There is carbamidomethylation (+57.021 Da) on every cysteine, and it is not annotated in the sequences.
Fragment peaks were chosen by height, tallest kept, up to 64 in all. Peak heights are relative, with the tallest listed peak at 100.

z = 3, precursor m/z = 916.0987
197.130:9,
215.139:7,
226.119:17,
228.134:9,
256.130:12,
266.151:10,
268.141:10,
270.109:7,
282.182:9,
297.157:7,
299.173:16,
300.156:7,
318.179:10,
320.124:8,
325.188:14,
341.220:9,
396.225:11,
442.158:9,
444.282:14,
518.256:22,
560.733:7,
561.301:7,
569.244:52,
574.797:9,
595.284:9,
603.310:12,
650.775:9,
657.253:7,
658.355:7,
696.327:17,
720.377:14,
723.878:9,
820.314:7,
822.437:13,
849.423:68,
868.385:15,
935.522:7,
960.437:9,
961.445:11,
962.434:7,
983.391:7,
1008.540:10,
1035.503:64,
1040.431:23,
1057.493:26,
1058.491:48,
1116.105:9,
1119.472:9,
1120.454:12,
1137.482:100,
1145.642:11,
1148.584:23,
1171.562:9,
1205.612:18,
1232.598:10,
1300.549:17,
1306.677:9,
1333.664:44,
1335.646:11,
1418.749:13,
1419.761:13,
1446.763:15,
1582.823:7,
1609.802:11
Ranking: {"[Gln->pyro-Glu]-QRPGQGLEWIGQIYPGDGDTNYNGK": "very high, 99%"}
Precursor error: -1.5 ppm
Explained intensity: 64%
Bonds covered: 14 of 24
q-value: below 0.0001
Observed mass: 2745.274 Da
Identified fragments:
197.130:9 [unknown],
215.139:7 [unknown],
226.119:17 [unknown],
228.134:9 [unknown],
256.130:12 [unknown],
266.151:10 [unknown],
268.141:10 [b2],
270.109:7 [int PGD],
282.182:9 [unknown],
297.157:7 [unknown],
299.173:16 [int QGL],
300.156:7 [int GLE],
318.179:10 [y3],
320.124:8 [unknown],
325.188:14 [unknown],
341.220:9 [unknown],
396.225:11 [unknown],
442.158:9 [int PGDGD],
444.282:14 [unknown],
518.256:22 [b9²⁺],
560.733:7 [y11-NH3²⁺],
561.301:7 [unknown],
569.244:52 [y11²⁺],
574.797:9 [b10²⁺],
595.284:9 [y5],
603.310:12 [b11²⁺],
650.775:9 [y12²⁺],
657.253:7 [unknown],
658.355:7 [unknown],
696.327:17 [y6],
720.377:14 [b7],
723.878:9 [b13²⁺],
820.314:7 [unknown],
822.437:13 [unknown],
849.423:68 [b8],
868.385:15 [y8],
935.522:7 [unknown],
960.437:9 [unknown],
961.445:11 [unknown],
962.434:7 [unknown],
983.391:7 [unknown],
1008.540:10 [unknown],
1035.503:64 [b9],
1040.431:23 [y10],
1057.493:26 [unknown],
1058.491:48 [unknown],
1116.105:9 [unknown],
1119.472:9 [y11-H2O],
1120.454:12 [y11-NH3],
1137.482:100 [y11],
1145.642:11 [unknown],
1148.584:23 [b10],
1171.562:9 [unknown],
1205.612:18 [b11],
1232.598:10 [unknown],
1300.549:17 [y12],
1306.677:9 [unknown],
1333.664:44 [b12],
1335.646:11 [unknown],
1418.749:13 [a13],
1419.761:13 [a13 iso1],
1446.763:15 [b13],
1582.823:7 [unknown],
1609.802:11 [b14]

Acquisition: Digestion: trypsin. Note that the data were acquired on Q Exactive HF with HCD fragmentation.